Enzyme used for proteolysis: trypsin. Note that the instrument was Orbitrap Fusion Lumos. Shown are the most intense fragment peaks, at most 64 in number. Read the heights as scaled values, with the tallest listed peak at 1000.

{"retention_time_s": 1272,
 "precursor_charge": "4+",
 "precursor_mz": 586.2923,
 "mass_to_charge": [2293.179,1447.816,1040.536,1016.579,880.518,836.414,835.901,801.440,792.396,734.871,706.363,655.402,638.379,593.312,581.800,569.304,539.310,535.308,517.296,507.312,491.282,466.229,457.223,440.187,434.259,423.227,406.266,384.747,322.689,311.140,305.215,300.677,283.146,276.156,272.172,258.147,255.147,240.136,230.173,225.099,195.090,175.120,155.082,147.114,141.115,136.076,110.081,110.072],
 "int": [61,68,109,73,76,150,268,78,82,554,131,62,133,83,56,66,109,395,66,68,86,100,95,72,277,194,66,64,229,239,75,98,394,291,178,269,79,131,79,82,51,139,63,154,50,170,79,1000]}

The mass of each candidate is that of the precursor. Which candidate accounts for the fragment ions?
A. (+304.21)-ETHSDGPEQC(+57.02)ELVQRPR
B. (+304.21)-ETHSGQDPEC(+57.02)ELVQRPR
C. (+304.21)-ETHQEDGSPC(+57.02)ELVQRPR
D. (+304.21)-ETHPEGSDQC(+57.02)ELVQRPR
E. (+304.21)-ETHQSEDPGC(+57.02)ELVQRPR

It's A: (+304.21)-ETHSDGPEQC(+57.02)ELVQRPR. The number of matched b and y ions is 12 for A, 8 for B, 7 for C, 8 for D and 7 for E.

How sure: confident, 99%
Annotation: 110.07 -> imm. H | 155.08 -> internal GP | 175.12 -> y1 | 225.10 -> internal HS | 255.15 -> y2-NH3 | 272.17 -> y2 | 305.22 -> tag ion | 384.75 -> y6^2 | 406.27 -> a1 | 434.26 -> b1 | 457.22 -> b6-H2O^2 | 466.23 -> b6^2 | 507.31 -> a2 | 517.30 -> b2-H2O | 535.31 -> b2 | 539.31 -> y4-NH3 | 593.31 -> y9^2 | 638.38 -> y5-NH3 | 655.40 -> y5 | 706.36 -> y11^2 | 734.87 -> y12^2 | 792.40 -> y13^2 | 835.90 -> y14^2 | 1040.54 -> y8-NH3